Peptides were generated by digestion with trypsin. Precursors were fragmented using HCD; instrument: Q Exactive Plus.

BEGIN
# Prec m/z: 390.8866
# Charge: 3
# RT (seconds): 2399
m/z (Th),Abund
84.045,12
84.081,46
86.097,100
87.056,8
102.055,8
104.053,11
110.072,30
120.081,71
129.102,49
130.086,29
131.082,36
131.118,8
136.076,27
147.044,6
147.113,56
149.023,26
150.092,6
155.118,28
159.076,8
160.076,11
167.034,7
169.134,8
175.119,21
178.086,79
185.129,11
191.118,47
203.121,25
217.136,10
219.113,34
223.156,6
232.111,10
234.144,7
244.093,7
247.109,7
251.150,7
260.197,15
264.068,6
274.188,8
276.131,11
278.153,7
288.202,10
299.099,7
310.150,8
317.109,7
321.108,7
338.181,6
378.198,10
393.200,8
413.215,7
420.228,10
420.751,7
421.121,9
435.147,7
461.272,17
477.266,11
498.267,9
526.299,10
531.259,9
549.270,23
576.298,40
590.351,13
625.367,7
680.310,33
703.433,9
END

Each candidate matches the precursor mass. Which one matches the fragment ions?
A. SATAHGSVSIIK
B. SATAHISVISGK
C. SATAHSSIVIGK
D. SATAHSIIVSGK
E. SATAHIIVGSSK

Option: E; peptide: SATAHIIVGSSK. Matched ions (b and y): 5 for A, 5 for B, 4 for C, 4 for D and 8 for E.

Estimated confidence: 0.99
Assignments:
84.081 imm. K-NH3
86.097 imm. L/I
110.072 imm. H
129.102 y1-H2O
130.086 y1-NH3
131.082 a2
147.113 y1
159.076 b2
234.144 y2
310.150 TAH internal
378.198 y4
420.751 y8^2
477.266 y5
590.351 y6
703.433 y7